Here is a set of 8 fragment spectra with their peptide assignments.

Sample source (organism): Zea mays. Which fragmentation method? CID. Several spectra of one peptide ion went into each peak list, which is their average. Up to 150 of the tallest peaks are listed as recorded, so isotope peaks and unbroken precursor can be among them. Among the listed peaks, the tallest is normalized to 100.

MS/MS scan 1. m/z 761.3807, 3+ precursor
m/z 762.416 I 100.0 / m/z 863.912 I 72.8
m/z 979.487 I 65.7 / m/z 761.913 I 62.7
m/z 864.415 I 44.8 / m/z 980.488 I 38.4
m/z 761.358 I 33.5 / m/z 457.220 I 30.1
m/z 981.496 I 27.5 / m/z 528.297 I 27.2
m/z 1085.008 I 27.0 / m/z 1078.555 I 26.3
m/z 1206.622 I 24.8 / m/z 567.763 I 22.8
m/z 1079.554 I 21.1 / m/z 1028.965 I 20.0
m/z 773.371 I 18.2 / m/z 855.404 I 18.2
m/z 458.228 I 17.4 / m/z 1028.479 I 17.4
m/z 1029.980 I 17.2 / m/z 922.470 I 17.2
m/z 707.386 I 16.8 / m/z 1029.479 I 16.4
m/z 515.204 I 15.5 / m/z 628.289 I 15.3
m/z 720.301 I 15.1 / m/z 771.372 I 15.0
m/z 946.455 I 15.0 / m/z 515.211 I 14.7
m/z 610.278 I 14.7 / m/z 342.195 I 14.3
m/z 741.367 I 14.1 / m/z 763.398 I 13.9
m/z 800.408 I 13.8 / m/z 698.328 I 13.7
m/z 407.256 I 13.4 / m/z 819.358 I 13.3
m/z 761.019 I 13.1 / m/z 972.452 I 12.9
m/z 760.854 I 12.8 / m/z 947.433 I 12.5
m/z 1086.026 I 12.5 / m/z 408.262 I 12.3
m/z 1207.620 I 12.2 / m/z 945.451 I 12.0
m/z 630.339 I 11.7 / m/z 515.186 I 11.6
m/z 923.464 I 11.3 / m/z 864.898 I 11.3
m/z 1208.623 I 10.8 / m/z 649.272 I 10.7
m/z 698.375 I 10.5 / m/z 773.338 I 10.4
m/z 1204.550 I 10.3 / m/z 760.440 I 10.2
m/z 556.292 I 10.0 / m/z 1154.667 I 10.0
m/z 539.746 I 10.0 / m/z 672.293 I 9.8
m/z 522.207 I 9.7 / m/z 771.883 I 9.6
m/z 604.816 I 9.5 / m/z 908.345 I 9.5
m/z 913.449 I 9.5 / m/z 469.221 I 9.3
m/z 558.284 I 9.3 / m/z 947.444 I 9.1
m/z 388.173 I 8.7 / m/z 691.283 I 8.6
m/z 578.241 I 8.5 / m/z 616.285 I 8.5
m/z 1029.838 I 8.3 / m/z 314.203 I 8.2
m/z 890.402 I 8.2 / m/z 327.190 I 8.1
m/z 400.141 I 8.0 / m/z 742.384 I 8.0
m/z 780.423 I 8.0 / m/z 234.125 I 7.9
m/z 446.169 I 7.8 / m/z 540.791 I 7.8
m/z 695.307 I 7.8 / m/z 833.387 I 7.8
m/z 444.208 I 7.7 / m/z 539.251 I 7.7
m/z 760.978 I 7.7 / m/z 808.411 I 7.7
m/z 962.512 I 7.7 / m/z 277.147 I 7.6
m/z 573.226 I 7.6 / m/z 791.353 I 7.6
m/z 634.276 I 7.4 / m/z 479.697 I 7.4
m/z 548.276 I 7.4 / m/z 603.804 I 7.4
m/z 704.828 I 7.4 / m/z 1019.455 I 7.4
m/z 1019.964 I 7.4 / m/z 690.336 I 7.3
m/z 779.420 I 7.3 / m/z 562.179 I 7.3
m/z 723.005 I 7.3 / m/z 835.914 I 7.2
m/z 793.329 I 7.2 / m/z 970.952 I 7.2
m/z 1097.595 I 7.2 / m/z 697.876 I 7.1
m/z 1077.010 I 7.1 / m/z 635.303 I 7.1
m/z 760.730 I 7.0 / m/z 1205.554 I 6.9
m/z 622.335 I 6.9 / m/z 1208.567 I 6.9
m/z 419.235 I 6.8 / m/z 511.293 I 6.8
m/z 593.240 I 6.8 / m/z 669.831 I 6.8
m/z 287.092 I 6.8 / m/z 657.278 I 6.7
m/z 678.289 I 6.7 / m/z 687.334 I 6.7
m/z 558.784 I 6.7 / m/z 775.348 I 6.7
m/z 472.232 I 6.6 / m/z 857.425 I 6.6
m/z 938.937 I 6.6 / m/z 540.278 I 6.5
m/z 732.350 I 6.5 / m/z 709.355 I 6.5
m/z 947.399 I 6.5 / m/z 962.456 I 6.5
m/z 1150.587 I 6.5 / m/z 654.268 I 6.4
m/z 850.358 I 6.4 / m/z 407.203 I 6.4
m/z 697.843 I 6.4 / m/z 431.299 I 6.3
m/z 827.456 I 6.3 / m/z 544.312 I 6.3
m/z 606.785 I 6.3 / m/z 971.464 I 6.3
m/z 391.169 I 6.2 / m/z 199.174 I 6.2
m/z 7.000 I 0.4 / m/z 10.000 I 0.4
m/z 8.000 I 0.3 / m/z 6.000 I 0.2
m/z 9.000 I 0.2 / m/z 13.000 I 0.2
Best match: ILDDVGGAFGMGAVGGSAYHFIK
Chance of being right: 0.99
Competing matches: none found
Molecular formula: C104H156N26O30S
Bonds covered: 15 of 22
Explained peaks: a2+ = 199.174, a3+ = 314.203, b3+ = 342.195, y3+ = 407.256, b4+ = 457.220, b4+ M+1 = 458.228, a5+ = 528.297, y4+ = 544.312, b5+ = 556.292, y12++ = 603.804, y5-NH3+ = 690.336, y14++ = 697.843, y5+ = 707.386, b8+ = 741.367, b8+ M+1 = 742.384, y15++ = 771.372, y15++ M+1 = 771.883, y18-NH3++ = 855.404, y18++ = 863.912, y18++ M+1 = 864.415, y19++ = 913.449, y8+ = 922.470, y8+ M+1 = 923.464, b10+ = 945.451, y9-NH3+ = 962.456, y20++ = 970.952, y20++ M+1 = 971.464, y9+ = 979.487, y9+ M+1 = 980.488, y9+ M+2 = 981.496, y21-H2O++ = 1019.455, y21-H2O++ M+1 = 1019.964, y21++ = 1028.479, y21++ M+1 = 1028.965, y21++ M+2 = 1029.479, y21++ M+3 = 1029.980, y10+ = 1078.555, y10+ M+1 = 1079.554, y22++ = 1085.008, b13+ = 1204.550, b13+ M+1 = 1205.554, y12+ = 1206.622, y12+ M+1 = 1207.620, y12+ M+2 = 1208.623

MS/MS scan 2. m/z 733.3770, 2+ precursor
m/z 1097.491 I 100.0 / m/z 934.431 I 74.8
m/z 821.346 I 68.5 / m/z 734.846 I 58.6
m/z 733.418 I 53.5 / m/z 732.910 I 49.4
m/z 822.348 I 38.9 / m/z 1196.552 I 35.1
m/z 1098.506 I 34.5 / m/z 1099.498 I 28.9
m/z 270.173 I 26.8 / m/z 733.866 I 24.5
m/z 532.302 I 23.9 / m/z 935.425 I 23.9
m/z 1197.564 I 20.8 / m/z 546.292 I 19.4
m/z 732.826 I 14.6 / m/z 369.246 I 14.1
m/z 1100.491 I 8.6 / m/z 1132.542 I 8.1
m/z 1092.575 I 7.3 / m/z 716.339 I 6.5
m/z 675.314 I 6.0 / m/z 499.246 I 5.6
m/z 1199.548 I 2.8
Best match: GVIVYIC(cam)DSQGVR
Chance of being right: 0.90
Competing matches: none found
Molecular formula: C63H104N18O20S
Bonds covered: 5 of 12
Explained peaks: b3+ = 270.173, b4+ = 369.246, b5+ = 532.302, y5+ = 546.292, y7+ = 821.346, y7+ M+1 = 822.348, y8+ = 934.431, y8+ M+1 = 935.425, y9+ = 1097.491, y9+ M+1 = 1098.506, y9+ M+2 = 1099.498, y9+ M+3 = 1100.491, y10+ = 1196.552, y10+ M+1 = 1197.564

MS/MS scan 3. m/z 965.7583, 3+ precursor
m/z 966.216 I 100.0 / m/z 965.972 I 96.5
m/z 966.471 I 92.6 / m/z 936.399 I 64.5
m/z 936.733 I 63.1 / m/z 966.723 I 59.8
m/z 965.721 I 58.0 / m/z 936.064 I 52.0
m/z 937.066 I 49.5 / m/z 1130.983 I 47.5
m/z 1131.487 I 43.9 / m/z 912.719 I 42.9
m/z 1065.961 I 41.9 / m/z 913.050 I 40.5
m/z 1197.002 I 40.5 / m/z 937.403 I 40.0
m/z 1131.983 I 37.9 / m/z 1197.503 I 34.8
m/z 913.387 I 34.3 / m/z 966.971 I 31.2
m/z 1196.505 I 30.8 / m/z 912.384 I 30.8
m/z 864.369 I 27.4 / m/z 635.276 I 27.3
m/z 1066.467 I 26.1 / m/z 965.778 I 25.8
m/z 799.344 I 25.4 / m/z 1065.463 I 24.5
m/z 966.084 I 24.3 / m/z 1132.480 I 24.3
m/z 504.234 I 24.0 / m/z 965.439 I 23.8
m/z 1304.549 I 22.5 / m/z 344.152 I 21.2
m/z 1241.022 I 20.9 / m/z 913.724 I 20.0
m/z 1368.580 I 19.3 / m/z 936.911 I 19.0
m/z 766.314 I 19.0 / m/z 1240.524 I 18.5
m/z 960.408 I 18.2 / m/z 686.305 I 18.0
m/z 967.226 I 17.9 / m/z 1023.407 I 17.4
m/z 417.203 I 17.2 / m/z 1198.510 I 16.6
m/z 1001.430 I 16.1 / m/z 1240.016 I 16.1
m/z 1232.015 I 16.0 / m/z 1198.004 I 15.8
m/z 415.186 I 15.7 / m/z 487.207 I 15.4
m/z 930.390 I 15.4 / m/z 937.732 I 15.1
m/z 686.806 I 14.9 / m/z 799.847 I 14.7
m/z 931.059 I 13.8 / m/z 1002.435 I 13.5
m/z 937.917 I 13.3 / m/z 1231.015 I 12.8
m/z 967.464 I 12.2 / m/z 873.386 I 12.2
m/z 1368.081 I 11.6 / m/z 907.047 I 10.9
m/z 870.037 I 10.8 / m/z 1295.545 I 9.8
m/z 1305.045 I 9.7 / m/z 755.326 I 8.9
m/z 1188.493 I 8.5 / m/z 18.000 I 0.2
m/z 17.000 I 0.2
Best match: IMTMC(cam)VQEQHLPEFQEQMMSQQAA
Chance of being right: 0.90
Competing matches: none found
Molecular formula: C120H191N33O40S5
Bonds covered: 10 of 23
Explained peaks: internal-SQQ = 344.152, internal-SQQA = 415.186, y4+ = 417.203, y5-NH3+ = 487.207, y5+ = 504.234, y6+ = 635.276, b11++ = 686.305, b11++ M+1 = 686.806, y7+ = 766.314, b13++ = 799.344, b13++ M+1 = 799.847, b7+ = 864.369, b16++ = 1001.430, y9+ = 1023.407, b17++ = 1065.463, b17++ M+1 = 1065.961, b17++ M+2 = 1066.467, b18++ = 1130.983, b18++ M+1 = 1131.487, b18++ M+2 = 1131.983, b18++ M+3 = 1132.480, b19++ = 1196.505, b19++ M+1 = 1197.002, b19++ M+2 = 1197.503, b19++ M+3 = 1198.004, b20-H2O++ = 1231.015, b20++ = 1240.016, b20++ M+1 = 1240.524, b20++ M+2 = 1241.022, b21-NH3++ = 1295.545, b22++ = 1368.081, b22++ M+1 = 1368.580

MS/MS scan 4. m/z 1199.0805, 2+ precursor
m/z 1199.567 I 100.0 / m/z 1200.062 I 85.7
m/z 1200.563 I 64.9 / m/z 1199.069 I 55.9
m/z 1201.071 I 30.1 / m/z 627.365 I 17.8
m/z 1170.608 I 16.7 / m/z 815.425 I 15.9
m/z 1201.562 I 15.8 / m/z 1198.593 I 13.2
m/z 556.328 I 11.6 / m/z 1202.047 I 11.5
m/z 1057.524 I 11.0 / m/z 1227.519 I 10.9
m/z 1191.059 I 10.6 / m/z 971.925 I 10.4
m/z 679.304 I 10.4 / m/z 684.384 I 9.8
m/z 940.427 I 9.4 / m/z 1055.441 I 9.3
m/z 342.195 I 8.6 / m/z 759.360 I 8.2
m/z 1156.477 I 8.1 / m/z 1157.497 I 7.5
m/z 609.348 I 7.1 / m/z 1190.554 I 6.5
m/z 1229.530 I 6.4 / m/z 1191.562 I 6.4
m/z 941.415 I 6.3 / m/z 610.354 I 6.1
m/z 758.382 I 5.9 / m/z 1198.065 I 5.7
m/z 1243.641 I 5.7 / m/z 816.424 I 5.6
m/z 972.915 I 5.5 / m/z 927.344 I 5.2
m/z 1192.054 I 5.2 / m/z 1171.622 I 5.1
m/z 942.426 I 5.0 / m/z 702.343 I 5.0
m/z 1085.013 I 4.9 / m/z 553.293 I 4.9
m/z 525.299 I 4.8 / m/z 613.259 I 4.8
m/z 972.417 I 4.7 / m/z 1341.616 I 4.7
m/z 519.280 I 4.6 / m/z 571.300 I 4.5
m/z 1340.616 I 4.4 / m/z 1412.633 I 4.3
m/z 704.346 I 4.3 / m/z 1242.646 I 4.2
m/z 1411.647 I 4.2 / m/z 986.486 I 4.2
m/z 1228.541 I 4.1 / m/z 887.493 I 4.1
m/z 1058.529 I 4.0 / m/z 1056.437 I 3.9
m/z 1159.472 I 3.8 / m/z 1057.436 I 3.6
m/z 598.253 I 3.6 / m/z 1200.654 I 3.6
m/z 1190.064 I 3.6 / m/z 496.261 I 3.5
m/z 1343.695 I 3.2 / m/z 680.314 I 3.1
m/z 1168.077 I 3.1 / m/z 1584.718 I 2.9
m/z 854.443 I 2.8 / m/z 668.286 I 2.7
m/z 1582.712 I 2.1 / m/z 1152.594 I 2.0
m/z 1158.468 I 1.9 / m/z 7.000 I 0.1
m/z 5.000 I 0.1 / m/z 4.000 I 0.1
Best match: IDIITAGMGNALATDGGFC(cam)TGSVR
Chance of being right: 0.99
Competing matches: none found
Molecular formula: C100H165N29O35S2
Bonds covered: 15 of 23
Explained peaks: b3+ = 342.195, y5+ = 519.280, b5+ = 556.328, b6-H2O+ = 609.348, b6+ = 627.365, y6+ = 679.304, y6+ M+1 = 680.314, b7+ = 684.384, b8+ = 815.425, b8+ M+1 = 816.424, b9-H2O+ = 854.443, y9+ = 940.427, y9+ M+1 = 941.415, y9+ M+2 = 942.426, y20++ = 971.925, y20++ M+1 = 972.417, y20++ M+2 = 972.915, b10+ = 986.486, y10+ = 1055.441, y10+ M+1 = 1056.437, y10+ M+2 = 1057.436, b11+ = 1057.524, b11+ M+1 = 1058.529, y22++ = 1085.013, b12-H2O+ = 1152.594, y11+ = 1156.477, y11+ M+1 = 1157.497, b12+ = 1170.608, b12+ M+1 = 1171.622, precursor-H2O++ = 1190.064, precursor-NH3++ = 1190.554, precursor-NH3++ M+1 = 1191.059, precursor-NH3++ M+2 = 1191.562, precursor-NH3++ M+3 = 1192.054, precursor++ = 1199.069, precursor++ M+1 = 1199.567, precursor++ M+2 = 1200.062, precursor++ M+3 = 1200.563, y12+ = 1227.519, y12+ M+1 = 1228.541, y13+ = 1340.616, y13+ M+1 = 1341.616, y14+ = 1411.647, y14+ M+1 = 1412.633, y16+ = 1582.712

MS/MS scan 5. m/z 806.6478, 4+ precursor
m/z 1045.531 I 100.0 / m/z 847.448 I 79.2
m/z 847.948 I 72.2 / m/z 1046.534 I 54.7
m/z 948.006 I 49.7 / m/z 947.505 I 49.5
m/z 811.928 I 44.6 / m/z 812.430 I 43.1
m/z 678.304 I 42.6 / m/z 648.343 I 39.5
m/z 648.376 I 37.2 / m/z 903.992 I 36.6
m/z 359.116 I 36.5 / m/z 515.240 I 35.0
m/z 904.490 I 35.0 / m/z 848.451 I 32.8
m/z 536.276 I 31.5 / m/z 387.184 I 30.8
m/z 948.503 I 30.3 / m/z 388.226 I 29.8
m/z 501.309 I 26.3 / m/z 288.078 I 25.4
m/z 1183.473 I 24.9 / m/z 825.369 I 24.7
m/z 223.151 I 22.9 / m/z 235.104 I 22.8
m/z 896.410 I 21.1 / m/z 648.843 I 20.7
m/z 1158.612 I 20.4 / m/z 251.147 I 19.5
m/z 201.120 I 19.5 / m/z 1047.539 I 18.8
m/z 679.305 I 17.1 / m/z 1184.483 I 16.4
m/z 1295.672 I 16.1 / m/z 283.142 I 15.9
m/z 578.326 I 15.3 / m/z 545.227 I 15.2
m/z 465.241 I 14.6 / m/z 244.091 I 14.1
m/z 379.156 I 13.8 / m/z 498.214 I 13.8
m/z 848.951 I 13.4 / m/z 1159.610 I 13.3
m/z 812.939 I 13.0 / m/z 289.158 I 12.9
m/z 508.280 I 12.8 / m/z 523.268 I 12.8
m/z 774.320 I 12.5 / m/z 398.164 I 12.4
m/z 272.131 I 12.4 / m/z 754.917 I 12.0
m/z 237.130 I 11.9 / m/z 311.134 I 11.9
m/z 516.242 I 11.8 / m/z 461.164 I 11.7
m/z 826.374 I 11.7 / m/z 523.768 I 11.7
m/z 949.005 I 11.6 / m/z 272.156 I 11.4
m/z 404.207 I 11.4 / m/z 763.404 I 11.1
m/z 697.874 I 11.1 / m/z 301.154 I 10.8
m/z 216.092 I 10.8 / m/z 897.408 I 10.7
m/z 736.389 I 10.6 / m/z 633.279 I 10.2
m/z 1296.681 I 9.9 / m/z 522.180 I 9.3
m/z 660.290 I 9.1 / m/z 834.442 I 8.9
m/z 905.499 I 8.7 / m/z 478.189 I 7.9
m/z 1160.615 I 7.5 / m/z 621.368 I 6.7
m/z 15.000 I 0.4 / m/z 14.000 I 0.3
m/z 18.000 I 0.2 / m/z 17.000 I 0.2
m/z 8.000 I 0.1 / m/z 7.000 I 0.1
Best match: LGESQYFAGDDFSLADLVHLPNADFLVNR
Chance of being right: 0.99
Competing matches: none found
Molecular formula: C146H215N37O46
Bonds covered: 20 of 28
Explained peaks: internal-SL = 201.120, internal-SQ = 216.092, internal-HL-CO = 223.151, internal-FS = 235.104, internal-VH = 237.130, internal-AGD = 244.091, internal-HL = 251.147, y2-NH3+ = 272.131, a3+ = 272.156, internal-PNA = 283.142, internal-GDD = 288.078, y2+ = 289.158, internal-YF = 311.134, internal-AGDD = 359.116, internal-SQY = 379.156, b4+ = 387.184, y3+ = 388.226, internal-PNAD = 398.164, internal-DLVH = 465.241, b5-NH3+ = 498.214, y4+ = 501.309, b5+ = 515.240, b5+ M+1 = 516.242, y9++ = 523.268, y9++ M+1 = 523.768, internal-PNADF = 545.227, y11++ = 648.343, y5+ = 648.376, y11++ M+1 = 648.843, b6-H2O+ = 660.290, b6+ = 678.304, b6+ M+1 = 679.305, y12++ = 697.874, y6+ = 763.404, y14++ = 811.928, y14++ M+1 = 812.430, y14++ M+2 = 812.939, b7+ = 825.369, b7+ M+1 = 826.374, y7+ = 834.442, y15++ = 847.448, y15++ M+1 = 847.948, y15++ M+2 = 848.451, y15++ M+3 = 848.951, b8+ = 896.410, b8+ M+1 = 897.408, y16++ = 903.992, y16++ M+1 = 904.490, y17++ = 947.505, y17++ M+1 = 948.006, y17++ M+2 = 948.503, y17++ M+3 = 949.005, y9+ = 1045.531, y9+ M+1 = 1046.534, y9+ M+2 = 1047.539, y10+ = 1158.612, y10+ M+1 = 1159.610, y10+ M+2 = 1160.615, b11+ = 1183.473, b11+ M+1 = 1184.483, y11+ = 1295.672, y11+ M+1 = 1296.681

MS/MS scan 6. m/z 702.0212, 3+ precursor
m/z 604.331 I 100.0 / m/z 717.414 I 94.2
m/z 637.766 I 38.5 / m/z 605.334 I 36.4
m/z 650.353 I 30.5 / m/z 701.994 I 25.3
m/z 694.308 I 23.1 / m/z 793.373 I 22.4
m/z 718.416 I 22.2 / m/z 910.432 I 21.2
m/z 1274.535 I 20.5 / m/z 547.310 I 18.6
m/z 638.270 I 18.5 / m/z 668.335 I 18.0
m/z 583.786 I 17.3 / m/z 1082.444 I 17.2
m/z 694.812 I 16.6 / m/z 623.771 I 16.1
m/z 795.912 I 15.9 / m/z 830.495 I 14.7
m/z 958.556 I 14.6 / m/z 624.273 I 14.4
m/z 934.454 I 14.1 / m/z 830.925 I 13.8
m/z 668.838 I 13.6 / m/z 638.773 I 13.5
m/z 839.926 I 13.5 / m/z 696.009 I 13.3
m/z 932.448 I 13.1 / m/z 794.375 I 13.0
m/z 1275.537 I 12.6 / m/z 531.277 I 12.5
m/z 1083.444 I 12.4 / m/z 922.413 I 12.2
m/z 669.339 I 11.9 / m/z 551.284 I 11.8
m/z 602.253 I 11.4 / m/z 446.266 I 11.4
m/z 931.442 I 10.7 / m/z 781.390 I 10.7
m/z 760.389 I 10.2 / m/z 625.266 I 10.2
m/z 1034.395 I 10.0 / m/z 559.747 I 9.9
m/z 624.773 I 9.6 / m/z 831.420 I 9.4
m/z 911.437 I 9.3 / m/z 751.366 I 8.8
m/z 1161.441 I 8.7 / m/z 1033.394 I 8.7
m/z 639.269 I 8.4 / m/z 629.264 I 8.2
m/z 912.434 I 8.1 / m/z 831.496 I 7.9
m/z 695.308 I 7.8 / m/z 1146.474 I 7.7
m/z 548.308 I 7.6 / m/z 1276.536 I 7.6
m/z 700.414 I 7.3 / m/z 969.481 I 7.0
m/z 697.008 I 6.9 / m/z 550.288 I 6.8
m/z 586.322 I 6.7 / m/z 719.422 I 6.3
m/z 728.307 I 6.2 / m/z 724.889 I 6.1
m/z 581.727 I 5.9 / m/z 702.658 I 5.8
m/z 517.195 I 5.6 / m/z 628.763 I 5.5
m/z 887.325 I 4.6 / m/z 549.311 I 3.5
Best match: LESC(cam)SHGDFLGAILGTGITR
Chance of being right: 0.90
Competing matches: none found
Molecular formula: C90H146N26O30S
Bonds covered: 9 of 19
Explained peaks: y4+ = 446.266, b9++ = 517.195, y5+ = 547.310, y5+ M+1 = 548.308, y5+ M+2 = 549.311, y6-H2O+ = 586.322, b11++ = 602.253, y6+ = 604.331, y6+ M+1 = 605.334, b12-H2O++ = 628.763, b12-H2O++ M+1 = 629.264, b12++ = 637.766, b12++ M+1 = 638.270, b12++ M+2 = 638.773, b12++ M+3 = 639.269, b13++ = 694.308, b13++ M+1 = 694.812, b13++ M+2 = 695.308, precursor-H2O+++ = 696.009, y7+ = 717.414, y7+ M+1 = 718.416, y7+ M+2 = 719.422, y8+ = 830.495, y8+ M+1 = 831.496, y18++ = 931.442, y10+ = 958.556, b9+ = 1033.394, b9+ M+1 = 1034.395, b10+ = 1146.474, b12+ = 1274.535, b12+ M+1 = 1275.537, b12+ M+2 = 1276.536

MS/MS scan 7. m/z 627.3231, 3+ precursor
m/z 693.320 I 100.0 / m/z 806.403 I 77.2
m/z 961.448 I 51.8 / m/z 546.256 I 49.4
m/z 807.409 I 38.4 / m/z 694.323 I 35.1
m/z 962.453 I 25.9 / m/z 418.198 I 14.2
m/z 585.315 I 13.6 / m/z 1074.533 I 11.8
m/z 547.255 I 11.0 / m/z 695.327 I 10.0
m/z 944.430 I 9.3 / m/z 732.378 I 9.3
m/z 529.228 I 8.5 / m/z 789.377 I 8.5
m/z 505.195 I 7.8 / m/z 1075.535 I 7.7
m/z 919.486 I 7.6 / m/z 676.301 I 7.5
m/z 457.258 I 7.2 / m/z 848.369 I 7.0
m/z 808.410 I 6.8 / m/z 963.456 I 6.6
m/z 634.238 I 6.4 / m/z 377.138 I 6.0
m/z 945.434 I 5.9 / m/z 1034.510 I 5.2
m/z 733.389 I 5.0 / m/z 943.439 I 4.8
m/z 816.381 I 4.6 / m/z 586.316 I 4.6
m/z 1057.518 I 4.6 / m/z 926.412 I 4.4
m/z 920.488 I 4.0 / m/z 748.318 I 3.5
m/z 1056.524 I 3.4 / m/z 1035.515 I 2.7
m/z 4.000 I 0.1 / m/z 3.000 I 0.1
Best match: ITLEQFNDILFQENR
Chance of being right: 0.99
Competing matches: none found
Molecular formula: C84H130N22O27
Bonds covered: 9 of 14
Explained peaks: internal-FND = 377.138, y3+ = 418.198, b4+ = 457.258, internal-QFND = 505.195, y4-NH3+ = 529.228, y4+ = 546.256, y4+ M+1 = 547.255, b5+ = 585.315, b5+ M+1 = 586.316, y5-NH3+ = 676.301, y5+ = 693.320, y5+ M+1 = 694.323, y5+ M+2 = 695.327, b6+ = 732.378, b6+ M+1 = 733.389, y6-NH3+ = 789.377, y6+ = 806.403, y6+ M+1 = 807.409, y6+ M+2 = 808.410, y7+ = 919.486, y7+ M+1 = 920.488, b8-H2O+ = 943.439, b8-NH3+ = 944.430, b8-NH3+ M+1 = 945.434, b8+ = 961.448, b8+ M+1 = 962.453, b8+ M+2 = 963.456, y8+ = 1034.510, y8+ M+1 = 1035.515, b9-H2O+ = 1056.524, b9+ = 1074.533, b9+ M+1 = 1075.535

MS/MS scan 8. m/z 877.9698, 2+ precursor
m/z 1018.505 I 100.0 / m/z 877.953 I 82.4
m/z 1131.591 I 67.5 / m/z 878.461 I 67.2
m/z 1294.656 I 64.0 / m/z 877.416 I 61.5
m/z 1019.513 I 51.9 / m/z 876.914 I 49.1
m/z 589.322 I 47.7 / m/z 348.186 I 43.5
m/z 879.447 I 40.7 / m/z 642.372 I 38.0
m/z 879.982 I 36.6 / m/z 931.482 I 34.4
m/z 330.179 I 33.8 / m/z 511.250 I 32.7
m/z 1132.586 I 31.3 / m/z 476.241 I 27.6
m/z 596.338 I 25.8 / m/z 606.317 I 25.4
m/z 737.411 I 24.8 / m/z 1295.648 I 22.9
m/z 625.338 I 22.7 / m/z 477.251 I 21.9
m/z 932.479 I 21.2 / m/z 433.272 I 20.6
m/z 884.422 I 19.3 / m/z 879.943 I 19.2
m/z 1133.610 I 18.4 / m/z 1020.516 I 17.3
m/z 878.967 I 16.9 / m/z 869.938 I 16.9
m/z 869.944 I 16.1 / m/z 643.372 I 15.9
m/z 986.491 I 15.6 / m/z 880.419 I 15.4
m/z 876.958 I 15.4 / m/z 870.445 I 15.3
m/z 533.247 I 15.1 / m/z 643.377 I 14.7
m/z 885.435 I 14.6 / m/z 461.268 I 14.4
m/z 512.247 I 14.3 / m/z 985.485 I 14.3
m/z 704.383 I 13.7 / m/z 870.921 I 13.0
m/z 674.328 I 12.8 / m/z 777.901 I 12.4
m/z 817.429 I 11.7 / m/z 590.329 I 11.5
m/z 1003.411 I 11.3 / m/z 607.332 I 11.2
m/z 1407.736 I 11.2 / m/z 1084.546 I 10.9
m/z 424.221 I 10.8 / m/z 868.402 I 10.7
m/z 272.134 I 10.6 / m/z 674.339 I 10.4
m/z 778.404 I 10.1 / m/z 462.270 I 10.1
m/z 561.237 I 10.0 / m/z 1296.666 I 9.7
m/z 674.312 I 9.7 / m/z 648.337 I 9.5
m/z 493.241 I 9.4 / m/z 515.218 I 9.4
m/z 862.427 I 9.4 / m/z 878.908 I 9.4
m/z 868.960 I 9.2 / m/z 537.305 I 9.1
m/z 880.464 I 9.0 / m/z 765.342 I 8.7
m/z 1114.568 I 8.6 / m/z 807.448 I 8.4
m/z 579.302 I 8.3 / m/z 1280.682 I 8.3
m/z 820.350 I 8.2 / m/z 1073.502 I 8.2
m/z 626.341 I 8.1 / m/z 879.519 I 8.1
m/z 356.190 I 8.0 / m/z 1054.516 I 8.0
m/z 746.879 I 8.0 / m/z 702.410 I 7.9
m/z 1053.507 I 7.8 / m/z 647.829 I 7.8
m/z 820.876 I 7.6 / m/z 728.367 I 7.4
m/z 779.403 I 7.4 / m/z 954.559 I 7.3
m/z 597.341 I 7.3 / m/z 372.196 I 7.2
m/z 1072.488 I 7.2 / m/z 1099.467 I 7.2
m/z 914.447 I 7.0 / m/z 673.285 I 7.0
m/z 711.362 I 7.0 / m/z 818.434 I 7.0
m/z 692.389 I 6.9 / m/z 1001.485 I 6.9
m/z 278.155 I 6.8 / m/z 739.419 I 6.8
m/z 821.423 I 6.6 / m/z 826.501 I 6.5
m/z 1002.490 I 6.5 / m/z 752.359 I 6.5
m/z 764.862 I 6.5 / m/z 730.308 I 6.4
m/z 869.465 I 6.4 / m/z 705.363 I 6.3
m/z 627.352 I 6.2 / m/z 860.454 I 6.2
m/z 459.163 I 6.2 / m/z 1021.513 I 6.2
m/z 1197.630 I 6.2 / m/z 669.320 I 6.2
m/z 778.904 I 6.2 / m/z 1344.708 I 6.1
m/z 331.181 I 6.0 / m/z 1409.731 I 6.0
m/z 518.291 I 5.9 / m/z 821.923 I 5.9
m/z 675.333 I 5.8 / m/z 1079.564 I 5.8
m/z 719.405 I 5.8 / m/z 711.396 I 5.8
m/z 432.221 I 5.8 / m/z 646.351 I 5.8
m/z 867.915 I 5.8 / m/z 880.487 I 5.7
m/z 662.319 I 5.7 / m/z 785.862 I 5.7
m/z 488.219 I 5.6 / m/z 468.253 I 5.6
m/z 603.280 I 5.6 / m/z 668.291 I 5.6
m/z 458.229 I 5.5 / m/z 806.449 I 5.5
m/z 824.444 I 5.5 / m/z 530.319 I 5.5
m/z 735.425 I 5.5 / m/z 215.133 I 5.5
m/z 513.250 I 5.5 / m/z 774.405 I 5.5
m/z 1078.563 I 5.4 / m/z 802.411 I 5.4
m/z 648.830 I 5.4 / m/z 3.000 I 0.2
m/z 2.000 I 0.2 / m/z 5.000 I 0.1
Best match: ISFLYLSNDILQNSK
Chance of being right: 0.99
Competing matches: none found
Molecular formula: C80H127N19O25
Bonds covered: 12 of 14
Explained peaks: b3-H2O+ = 330.179, b3-H2O+ M+1 = 331.181, b3+ = 348.186, internal-LQN = 356.190, internal-FLY = 424.221, a4+ = 433.272, y4-H2O+ = 458.229, b4+ = 461.268, y4+ = 476.241, internal-SFLY = 511.250, internal-SFLY M+1 = 512.247, internal-SFLY M+2 = 513.250, internal-FLYL = 537.305, y5+ = 589.322, y5+ M+1 = 590.329, b5-H2O+ = 606.317, y11++ = 647.829, y11++ M+1 = 648.337, y11++ M+2 = 648.830, y6+ = 702.410, y12++ = 704.383, b6-H2O+ = 719.405, b6+ = 737.411, y13++ = 777.901, y13++ M+1 = 778.404, y13++ M+2 = 778.904, y13++ M+3 = 779.403, b7-H2O+ = 806.449, y7+ = 817.429, y7+ M+1 = 818.434, y14++ = 821.423, y14++ M+1 = 821.923, b7+ = 824.444, precursor-H2O++ = 868.960, precursor-H2O++ M+1 = 869.465, precursor++ = 877.953, precursor++ M+1 = 878.461, precursor++ M+2 = 878.967, y8-NH3+ = 914.447, y8+ = 931.482, y8+ M+1 = 932.479, y9-NH3+ = 1001.485, y9-NH3+ M+1 = 1002.490, y9+ = 1018.505, y9+ M+1 = 1019.513, y9+ M+2 = 1020.516, y9+ M+3 = 1021.513, b9+ = 1053.507, b9+ M+1 = 1054.516, y10-NH3+ = 1114.568, y10+ = 1131.591, y10+ M+1 = 1132.586, y11+ = 1294.656, y11+ M+1 = 1295.648, y11+ M+2 = 1296.666, b12+ = 1407.736